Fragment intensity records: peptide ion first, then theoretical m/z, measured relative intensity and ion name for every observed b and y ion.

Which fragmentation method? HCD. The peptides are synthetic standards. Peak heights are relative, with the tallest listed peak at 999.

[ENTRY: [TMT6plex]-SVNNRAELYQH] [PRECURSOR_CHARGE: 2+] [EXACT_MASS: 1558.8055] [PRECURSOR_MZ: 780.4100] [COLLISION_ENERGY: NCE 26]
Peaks
156.077 = 634 = y1
284.135 = 77 = y2
317.202 = 77 = b1
500.772 = 154 = b7^2
560.283 = 115 = y4
638.846 = 211 = b9^2
702.875 = 999 = b10^2
1000.537 = 135 = b7
1113.621 = 115 = b8
1144.549 = 115 = y9
1276.685 = 288 = b9
1404.743 = 768 = b10

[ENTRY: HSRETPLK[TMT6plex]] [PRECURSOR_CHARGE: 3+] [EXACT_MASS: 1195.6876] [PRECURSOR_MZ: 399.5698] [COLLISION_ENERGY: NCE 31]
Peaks
191.103 = 50 = b3^2
225.098 = 50 = b2
255.625 = 110 = b4^2
293.710 = 200 = y3^2
306.148 = 200 = b5^2
354.675 = 70 = b6^2
376.276 = 899 = y1
381.199 = 20 = b3
411.217 = 60 = b7^2
486.806 = 70 = y6^2
489.360 = 430 = y2
510.242 = 40 = b4
530.322 = 999 = y7^2
586.413 = 390 = y3
611.290 = 150 = b5
687.460 = 40 = y4
816.503 = 30 = y5
821.426 = 30 = b7

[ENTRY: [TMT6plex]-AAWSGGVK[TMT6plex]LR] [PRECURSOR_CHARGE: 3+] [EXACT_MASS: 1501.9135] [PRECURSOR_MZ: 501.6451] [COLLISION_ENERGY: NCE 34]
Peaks
175.119 = 999 = y1
301.207 = 250 = b1
372.244 = 250 = b2
429.790 = 83 = y6^2
473.306 = 166 = y7^2
558.324 = 166 = b3
566.345 = 166 = y8^2
601.864 = 416 = y9^2
608.366 = 749 = b8^2
645.356 = 83 = b4
664.908 = 500 = b9^2
759.399 = 166 = b6

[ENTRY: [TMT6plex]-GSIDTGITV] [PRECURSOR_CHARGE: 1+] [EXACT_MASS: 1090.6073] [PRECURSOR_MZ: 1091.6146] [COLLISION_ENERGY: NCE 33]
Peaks
219.134 = 20 = y2
287.192 = 70 = b1
374.224 = 230 = b2
487.308 = 220 = b3
602.335 = 999 = b4
703.382 = 240 = b5
760.404 = 569 = b6
873.488 = 490 = b7
974.536 = 170 = b8

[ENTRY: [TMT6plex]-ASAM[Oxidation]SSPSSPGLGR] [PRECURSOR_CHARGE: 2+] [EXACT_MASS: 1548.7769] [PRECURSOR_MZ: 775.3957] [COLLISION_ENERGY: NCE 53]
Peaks
175.119 = 779 = y1
232.140 = 220 = y2
301.207 = 999 = b1
337.185 = 40 = y7^2
345.224 = 80 = y3
388.239 = 929 = b2
402.246 = 80 = y4
459.276 = 709 = b3
499.299 = 599 = y5
586.331 = 170 = y6
606.312 = 50 = b4
673.363 = 40 = y7
693.344 = 20 = b5
770.416 = 230 = y8
780.376 = 10 = b6
857.448 = 210 = y9
944.480 = 80 = y10

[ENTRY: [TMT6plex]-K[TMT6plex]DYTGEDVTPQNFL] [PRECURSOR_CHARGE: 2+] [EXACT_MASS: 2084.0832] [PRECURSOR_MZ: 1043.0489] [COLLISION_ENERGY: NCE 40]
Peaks
279.170 = 50 = y2
587.428 = 130 = b1
618.325 = 20 = y5
634.332 = 999 = b7^2
683.866 = 90 = b8^2
702.455 = 260 = b2
734.390 = 40 = b9^2
865.518 = 40 = b3
966.566 = 30 = b4
1023.588 = 20 = b5
1152.630 = 40 = b6
1267.657 = 310 = b7
1366.725 = 30 = b8
1467.773 = 10 = b9

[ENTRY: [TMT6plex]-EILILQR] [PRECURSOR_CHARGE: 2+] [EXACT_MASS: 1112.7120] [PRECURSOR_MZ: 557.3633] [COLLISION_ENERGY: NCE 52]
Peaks
175.119 = 789 = y1
303.178 = 100 = y2
359.213 = 999 = b1
416.262 = 60 = y3
472.297 = 829 = b2
529.346 = 30 = y4
585.381 = 539 = b3
642.430 = 30 = y5
698.465 = 60 = b4
755.514 = 30 = y6

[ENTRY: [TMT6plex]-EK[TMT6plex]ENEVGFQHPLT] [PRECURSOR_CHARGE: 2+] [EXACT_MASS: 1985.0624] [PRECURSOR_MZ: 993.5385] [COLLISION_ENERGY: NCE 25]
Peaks
330.202 = 100 = y3
359.213 = 10 = b1
467.261 = 90 = y4
595.320 = 20 = y5
622.848 = 10 = b7^2
696.382 = 30 = b8^2
716.471 = 10 = b2
760.411 = 230 = b9^2
799.410 = 50 = y7
814.436 = 20 = y12^2
828.941 = 999 = b10^2
845.513 = 30 = b3
877.467 = 60 = b11^2
898.478 = 20 = y8
934.009 = 320 = b12^2
1088.599 = 40 = b5
1141.564 = 20 = y10
1187.667 = 60 = b6
1244.689 = 20 = b7
1391.757 = 40 = b8
1519.816 = 110 = b9
1656.875 = 50 = b10

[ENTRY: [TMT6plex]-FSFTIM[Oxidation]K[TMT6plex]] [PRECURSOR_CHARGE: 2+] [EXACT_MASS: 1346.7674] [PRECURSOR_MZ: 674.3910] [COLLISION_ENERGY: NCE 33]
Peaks
376.276 = 609 = y1
377.239 = 999 = b1
464.271 = 509 = b2
523.311 = 190 = y2
611.339 = 340 = b3
636.395 = 110 = y3
712.387 = 350 = b4
737.443 = 110 = y4
825.471 = 230 = b5
884.511 = 50 = y5
971.543 = 130 = y6

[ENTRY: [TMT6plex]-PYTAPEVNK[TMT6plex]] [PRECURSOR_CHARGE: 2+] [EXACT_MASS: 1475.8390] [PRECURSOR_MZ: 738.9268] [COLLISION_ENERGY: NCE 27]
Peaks
376.276 = 214 = y1
490.286 = 250 = b2
589.387 = 214 = y3
591.334 = 428 = b3
662.371 = 856 = b4
815.482 = 999 = y5
886.520 = 250 = y6
888.466 = 107 = b6
987.567 = 285 = y7
1101.578 = 71 = b8
1150.631 = 71 = y8

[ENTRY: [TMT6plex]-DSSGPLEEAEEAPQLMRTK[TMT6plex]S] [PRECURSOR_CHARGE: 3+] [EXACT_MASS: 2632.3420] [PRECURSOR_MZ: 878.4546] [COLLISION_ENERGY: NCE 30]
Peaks
345.197 = 538 = b1
432.229 = 154 = b2
519.261 = 230 = b3
564.355 = 77 = y3
576.283 = 230 = b4
595.350 = 384 = y8^2
630.868 = 999 = y9^2
695.390 = 230 = y10^2
786.419 = 307 = b6
795.430 = 307 = y12^2
859.951 = 230 = y13^2
915.462 = 384 = b7
924.472 = 154 = y14^2
1029.541 = 154 = y16^2
1044.505 = 230 = b8
1058.051 = 154 = y17^2
1101.567 = 154 = y18^2
1115.542 = 154 = b9
1145.083 = 230 = y19^2
1189.693 = 384 = y8
1244.584 = 154 = b10
1260.730 = 77 = y9
1373.627 = 230 = b11
1444.664 = 77 = b12

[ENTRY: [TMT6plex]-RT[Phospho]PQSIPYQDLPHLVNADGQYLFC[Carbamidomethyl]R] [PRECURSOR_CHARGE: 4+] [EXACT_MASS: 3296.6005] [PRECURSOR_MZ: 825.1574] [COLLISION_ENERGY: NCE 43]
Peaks
175.119 = 310 = y1
193.639 = 150 = b1^2
284.146 = 300 = b2^2
335.150 = 110 = y2
386.271 = 80 = b1
396.702 = 270 = b4^2
440.218 = 140 = b5^2
482.218 = 160 = y3
496.760 = 240 = b6^2
545.286 = 100 = b7^2
567.285 = 50 = b2
595.302 = 150 = y4
626.818 = 290 = b8^2
690.847 = 160 = b9^2
747.386 = 60 = b17^3
748.361 = 769 = b10^2
758.365 = 110 = y5
792.397 = 50 = b4
804.903 = 130 = b11^2
886.424 = 40 = y6
943.445 = 999 = y7
992.513 = 70 = b6
1058.472 = 140 = y8
1129.510 = 120 = y9
1243.552 = 290 = y10
1342.621 = 320 = y11
1455.705 = 160 = y12
1456.676 = 110 = y24^2
1592.764 = 50 = y13
1689.817 = 70 = y14

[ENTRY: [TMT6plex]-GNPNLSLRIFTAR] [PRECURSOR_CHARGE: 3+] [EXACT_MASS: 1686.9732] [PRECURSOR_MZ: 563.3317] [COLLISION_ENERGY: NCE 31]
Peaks
175.119 = 873 = y1
246.156 = 42 = y2
287.192 = 53 = b1
347.204 = 84 = y3
382.232 = 32 = y6^2
401.235 = 515 = b2
438.774 = 53 = y7^2
482.290 = 32 = y8^2
494.272 = 210 = y4
538.832 = 63 = y9^2
541.319 = 337 = b8^2
597.861 = 42 = b9^2
607.356 = 347 = y5
612.330 = 558 = b4
644.380 = 221 = y11^2
671.396 = 200 = b10^2
701.402 = 84 = y12^2
721.919 = 463 = b11^2
725.414 = 158 = b5
757.438 = 999 = b12^2
812.446 = 126 = b6
925.530 = 63 = b7